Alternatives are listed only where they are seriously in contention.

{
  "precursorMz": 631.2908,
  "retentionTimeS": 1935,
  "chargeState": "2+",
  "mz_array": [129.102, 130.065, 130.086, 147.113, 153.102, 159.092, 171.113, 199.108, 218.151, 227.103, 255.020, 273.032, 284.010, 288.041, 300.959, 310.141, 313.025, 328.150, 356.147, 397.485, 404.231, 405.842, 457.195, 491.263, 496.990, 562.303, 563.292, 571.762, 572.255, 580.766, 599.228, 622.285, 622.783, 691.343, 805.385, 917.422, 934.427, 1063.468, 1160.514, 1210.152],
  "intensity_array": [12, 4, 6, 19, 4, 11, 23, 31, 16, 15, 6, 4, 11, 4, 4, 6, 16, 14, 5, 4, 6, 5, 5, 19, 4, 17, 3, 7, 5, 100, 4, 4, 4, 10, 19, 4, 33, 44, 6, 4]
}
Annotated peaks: y1 at 147.113 | y2 at 218.151 | y3 at 404.231 | y4 at 491.263 | y5 at 562.303 | y6 at 691.343 | y7 at 805.385 | y8 at 934.427 | y9 at 1063.468 | y10 at 1160.514 | y10^2 at 580.766 | b2 at 199.108 | b3 at 328.150 | b4 at 457.195 | y1-H2O at 129.102 | y1-NH3 at 130.086 | y10-H2O^2 at 571.762 | y10-NH3^2 at 572.255 | b3-H2O at 310.141 | a2 at 171.113 | prec-H2O^2 at 622.285 | prec-NH3^2 at 622.783 | int PE at 227.103 | int PEE at 356.147 | int PEENQ(deam) at 599.228 | W immonium at 159.092
Interpretation: TPEENQ(deam)ASWAK
Posterior probability: 0.95
Modified residues: deamidation on Q6; Calculated monoisotopic mass: 1260.5622 Da; Mass error: +3.8 ppm; Organism: Homo sapiens; Residues the ladder does not order: none

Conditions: Species: Homo sapiens. These are HCD spectra.